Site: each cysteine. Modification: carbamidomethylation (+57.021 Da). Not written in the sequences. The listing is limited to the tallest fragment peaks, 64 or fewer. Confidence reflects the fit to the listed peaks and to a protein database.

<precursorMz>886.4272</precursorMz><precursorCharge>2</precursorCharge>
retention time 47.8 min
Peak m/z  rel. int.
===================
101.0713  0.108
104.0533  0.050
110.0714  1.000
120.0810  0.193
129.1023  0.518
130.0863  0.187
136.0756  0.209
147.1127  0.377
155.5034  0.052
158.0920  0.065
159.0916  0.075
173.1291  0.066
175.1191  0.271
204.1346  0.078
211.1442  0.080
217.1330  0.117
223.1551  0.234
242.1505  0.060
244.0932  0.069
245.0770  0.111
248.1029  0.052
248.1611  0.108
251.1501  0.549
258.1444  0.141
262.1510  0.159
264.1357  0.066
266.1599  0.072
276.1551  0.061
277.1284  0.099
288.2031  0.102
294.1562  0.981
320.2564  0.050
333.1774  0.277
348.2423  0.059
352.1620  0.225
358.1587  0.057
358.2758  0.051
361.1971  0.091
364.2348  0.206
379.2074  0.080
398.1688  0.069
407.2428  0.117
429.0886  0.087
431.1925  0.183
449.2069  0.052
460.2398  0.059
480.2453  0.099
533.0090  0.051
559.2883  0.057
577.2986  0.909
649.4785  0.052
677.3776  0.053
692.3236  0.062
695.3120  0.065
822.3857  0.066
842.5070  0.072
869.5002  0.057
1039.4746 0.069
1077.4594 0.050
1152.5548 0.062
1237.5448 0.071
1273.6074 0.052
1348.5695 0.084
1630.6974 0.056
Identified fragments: y1+ +K at 147.1127, y2+ +E at 276.1551, y3+ +G at 333.1774, y4+ +F at 480.2453, y5+ +P at 577.2986, y6+ +D at 692.3236, y11+ at 1237.5448, b2+ +[Carbamyl]-LH at 294.1562, b3+ +L at 407.2428, y1-NH3+ at 130.0863, y2-H2O+ at 258.1444, y5-H2O+ at 559.2883, a1+ at 129.1023, a2+ at 266.1599, internal-HL-CO at 223.1551, internal-LQ at 242.1505, internal-QD at 244.0932, internal-HL at 251.1501, internal-HLQ at 379.2074, internal-PFGE at 431.1925, immonium Q at 101.0713, immonium M at 104.0533, immonium H at 110.0714, immonium F at 120.0810
Peptide: [Carbamyl]-LHLQGQTMQDPFGEK - secure
Modified residues: carbamylation on the N-terminus; Calculated mass: 1770.8359 Da; Intensity explained: 65%; Taxon: Homo sapiens

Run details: The sample derives from Homo sapiens. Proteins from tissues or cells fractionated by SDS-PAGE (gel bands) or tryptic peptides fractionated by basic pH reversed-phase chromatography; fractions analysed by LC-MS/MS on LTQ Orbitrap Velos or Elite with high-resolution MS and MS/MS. Sample details: clinical group: histologically normal; time: adult; material: CD4+ T cells; extract: basic reversed-phase peptide fractionation; method: basic reversed-phase fractionation, LTQ Orbitrap Velos; fraction: 07. Digestion of the proteins employed trypsin. Fragmentation mode: HCD.